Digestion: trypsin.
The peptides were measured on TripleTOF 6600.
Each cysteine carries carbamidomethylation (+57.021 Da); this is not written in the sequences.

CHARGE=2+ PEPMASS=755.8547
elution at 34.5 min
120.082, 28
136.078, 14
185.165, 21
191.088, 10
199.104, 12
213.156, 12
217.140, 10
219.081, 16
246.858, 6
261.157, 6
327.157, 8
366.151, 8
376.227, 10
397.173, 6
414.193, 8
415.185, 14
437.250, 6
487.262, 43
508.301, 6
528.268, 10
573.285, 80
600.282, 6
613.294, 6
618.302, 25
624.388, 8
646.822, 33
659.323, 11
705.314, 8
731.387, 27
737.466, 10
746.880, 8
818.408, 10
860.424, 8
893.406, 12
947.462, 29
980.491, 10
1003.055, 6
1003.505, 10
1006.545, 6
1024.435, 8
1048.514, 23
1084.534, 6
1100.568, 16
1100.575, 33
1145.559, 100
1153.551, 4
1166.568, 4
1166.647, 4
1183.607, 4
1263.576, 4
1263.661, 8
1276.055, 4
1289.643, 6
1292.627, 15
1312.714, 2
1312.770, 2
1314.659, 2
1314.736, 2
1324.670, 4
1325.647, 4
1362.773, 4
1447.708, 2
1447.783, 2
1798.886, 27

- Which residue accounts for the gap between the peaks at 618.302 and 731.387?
  The spacing of 113.085 matches leucine or isoleucine (L/I), whose residue mass is 113.084.

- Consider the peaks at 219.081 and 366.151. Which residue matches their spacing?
  For a gap of 147.070, the match is phenylalanine (F), with residue mass 147.068.

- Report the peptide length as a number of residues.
  Number of residues: 14.

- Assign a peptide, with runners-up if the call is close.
  SMFPTSELMPGASR, 99%

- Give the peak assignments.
  120.082 (imm(F)); 191.088 (a(2)); 219.081 (b(2)); 366.151 (b(3)); 415.185 (internal-PTSE); 487.262 (y(5)); 528.268 (internal-PTSEL); 573.285 (y(11)^2); 618.302 (y(6)); 646.822 (y(12)^2); 731.387 (y(7)); 860.424 (y(8)); 893.406 (b(8)); 947.462 (y(9)); 1024.435 (b(9)); 1048.514 (y(10)); 1145.559 (y(11)); 1292.627 (y(12))

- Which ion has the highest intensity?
  The ion observed at m/z 1145.559 is y(11). It represents the last 11 residues (PTSELMPGASR), charge 1+.

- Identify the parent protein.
  glycerol-1-phosphatase (CEY00_Acc10119, A0A2R6R4Z3), residues 92 to 105.